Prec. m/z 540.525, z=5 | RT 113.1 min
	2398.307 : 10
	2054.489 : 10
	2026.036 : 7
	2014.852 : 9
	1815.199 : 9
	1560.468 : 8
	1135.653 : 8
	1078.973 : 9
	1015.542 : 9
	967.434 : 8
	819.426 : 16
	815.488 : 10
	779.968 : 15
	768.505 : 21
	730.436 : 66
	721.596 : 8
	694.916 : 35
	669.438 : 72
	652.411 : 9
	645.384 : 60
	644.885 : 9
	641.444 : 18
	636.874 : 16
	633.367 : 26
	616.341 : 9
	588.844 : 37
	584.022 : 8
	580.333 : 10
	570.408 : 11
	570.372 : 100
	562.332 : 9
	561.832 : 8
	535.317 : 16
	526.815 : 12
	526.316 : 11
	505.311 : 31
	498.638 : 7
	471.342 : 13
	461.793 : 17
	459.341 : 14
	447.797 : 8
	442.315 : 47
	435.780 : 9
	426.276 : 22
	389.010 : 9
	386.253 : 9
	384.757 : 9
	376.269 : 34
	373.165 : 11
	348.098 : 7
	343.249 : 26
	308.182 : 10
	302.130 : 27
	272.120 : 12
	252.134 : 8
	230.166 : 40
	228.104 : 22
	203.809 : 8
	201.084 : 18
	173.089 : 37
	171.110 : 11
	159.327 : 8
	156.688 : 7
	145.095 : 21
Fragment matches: 376.269 is y1, 505.311 is y2, 633.367 is y3, 819.426 is y5, 588.844 is y6++, 645.384 is y7++, 694.916 is y8++, 730.436 is y9++, 779.968 is y10++, 815.488 is y11++, 343.249 is b1, 442.315 is b2, 570.372 is b3, 669.438 is b4, 768.505 is b5, 616.341 is y3-NH3, 308.182 is y3-H2O++, 580.333 is y6-NH3++, 636.874 is y7-NH3++, 652.411 is b4-NH3, 641.444 is a4, 145.095 is internal TA-CO, 171.110 is internal AV, 173.089 is internal TA, 201.084 is internal AE, 272.120 is internal AEA, 302.130 is internal TAE, 373.165 is internal TAEA, 471.342 is internal LK(+229.16), 570.408 is internal VLK(+229.16), 230.166 is intact tag
Likeliest peptide: (+229.16)-IVQVVTAEAVAVLK(+229.16)GEQEK(+229.16)
Confidence: almost certain
Mods: a TMT 6/10/11-plex tag on the N-terminus, a TMT 6/10/11-plex tag on K14 and a TMT 6/10/11-plex tag on K19; Elemental formula: C113[13C]12H215N26[15N]3O35; Calculated monoisotopic mass: 2697.6249 Da; Intensity explained: 72%; Bond coverage: 15 of 18; From protein: Microtubule-associated protein 2 (Map2, P20357); Organism: Mus musculus; Precursor neutral mass: 2697.589 Da; Residues whose order the peaks leave open: T6-E8, G15-E16

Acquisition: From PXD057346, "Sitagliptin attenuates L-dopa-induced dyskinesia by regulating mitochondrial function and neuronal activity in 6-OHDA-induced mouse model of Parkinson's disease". Sampled organism(s): Mus musculus. Recorded for this sample: run type: fraction series; material: striatum; mixed conditions: vehicle + L-dopa and sitagliptin + L-dopa; fraction: fraction 01. Peptides were produced with trypsin as the protease. Peptides were fragmented with HCD and the spectra were recorded on Orbitrap Exploris 240.